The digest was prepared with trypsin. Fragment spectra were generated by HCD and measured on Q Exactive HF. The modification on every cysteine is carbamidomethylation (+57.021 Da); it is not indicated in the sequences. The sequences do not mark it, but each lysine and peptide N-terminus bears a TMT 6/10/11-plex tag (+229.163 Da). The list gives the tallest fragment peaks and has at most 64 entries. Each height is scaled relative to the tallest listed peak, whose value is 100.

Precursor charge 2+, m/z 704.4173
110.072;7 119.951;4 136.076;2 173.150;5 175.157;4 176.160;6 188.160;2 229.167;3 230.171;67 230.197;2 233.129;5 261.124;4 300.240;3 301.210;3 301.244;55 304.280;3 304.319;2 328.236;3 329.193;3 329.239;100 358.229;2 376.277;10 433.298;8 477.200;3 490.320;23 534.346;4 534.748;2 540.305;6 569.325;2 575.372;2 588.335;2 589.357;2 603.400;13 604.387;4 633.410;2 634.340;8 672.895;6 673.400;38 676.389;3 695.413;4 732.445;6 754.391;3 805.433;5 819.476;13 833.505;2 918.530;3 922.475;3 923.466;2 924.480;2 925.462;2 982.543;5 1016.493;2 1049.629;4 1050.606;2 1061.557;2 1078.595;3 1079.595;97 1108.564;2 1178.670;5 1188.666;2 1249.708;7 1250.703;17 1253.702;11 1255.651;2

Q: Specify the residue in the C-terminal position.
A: It is lysine (K).

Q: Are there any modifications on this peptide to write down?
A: No, nothing to report.

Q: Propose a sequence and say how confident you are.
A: VPYSELGGK
Assignment confidence: 99%
Not ruled out: nothing close

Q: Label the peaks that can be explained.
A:
136.076	Y immonium
230.171	cleaved tag
233.129	int PY-CO
261.124	int PY
301.244	a1
329.239	b1
376.277	y1
433.298	y2
477.200	int PYSE
490.320	y3
540.305	y8^2
589.357	b3
603.400	y4
676.389	b4
695.413	p-H2O^2
732.445	y5
805.433	b5
819.476	y6
982.543	y7
1079.595	y8

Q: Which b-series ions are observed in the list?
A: b1, b3, b4 and b5.

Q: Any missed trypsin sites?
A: None present.

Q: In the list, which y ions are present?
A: y1, y2, y3, y4, y5, y6, y7 and y8.